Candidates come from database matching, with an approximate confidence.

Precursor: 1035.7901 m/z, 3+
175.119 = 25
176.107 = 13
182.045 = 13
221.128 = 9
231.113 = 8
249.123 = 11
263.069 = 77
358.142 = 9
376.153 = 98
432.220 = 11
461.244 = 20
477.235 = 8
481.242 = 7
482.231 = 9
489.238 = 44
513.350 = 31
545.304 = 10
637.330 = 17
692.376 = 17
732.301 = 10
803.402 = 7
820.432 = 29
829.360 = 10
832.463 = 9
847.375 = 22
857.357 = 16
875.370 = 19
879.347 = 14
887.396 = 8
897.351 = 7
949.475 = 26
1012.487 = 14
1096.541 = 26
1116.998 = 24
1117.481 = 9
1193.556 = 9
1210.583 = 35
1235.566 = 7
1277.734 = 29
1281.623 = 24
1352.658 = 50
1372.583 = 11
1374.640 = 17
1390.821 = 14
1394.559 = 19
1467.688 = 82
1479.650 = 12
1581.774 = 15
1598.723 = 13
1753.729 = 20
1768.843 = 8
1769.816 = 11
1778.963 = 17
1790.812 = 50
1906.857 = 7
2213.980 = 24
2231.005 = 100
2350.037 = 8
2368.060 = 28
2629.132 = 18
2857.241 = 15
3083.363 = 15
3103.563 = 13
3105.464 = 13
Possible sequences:
#1 FTLDC(cam)THPVEDGIMDAANFEQFLQER with a sodium ion in place of a proton (+21.982 Da); the site is not settled (probable)
Taxon: Cricetulus griseus
Precursor neutral mass: 3104.348 Da
Fragment annotation: {"y1": 175.119, "a2": 221.128, "b2-H2O": 231.113, "b2": 249.123, "y3": 432.220, "b4": 477.235, "y4": 545.304, "y5": 692.376, "y6-NH3": 803.402, "y6": 820.432, "a7": 847.375, "b7-H2O": 857.357, "b7": 875.370, "y7": 949.475, "y8": 1096.541, "y9-NH3": 1193.556, "y9": 1210.583, "y10": 1281.623, "y11": 1352.658, "y23++": 1372.583, "b12": 1394.559, "y12": 1467.688, "y25++": 1479.650, "y13": 1598.723, "b15": 1753.729, "y15": 1768.843, "y19-NH3": 2213.980, "y19": 2231.005, "y20-H2O": 2350.037, "y20": 2368.060, "y22": 2629.132, "y24": 2857.241}

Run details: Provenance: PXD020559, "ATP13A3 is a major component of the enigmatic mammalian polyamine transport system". The origin of the sample is Cricetulus griseus. Recorded for this sample: strain: CHO cells; material: cells; extract: membrane fraction. The protease used was trypsin. The measurements were made on Q Exactive HF. Fragment m/z values are singly charged equivalents where a charge could be assigned, and as recorded otherwise.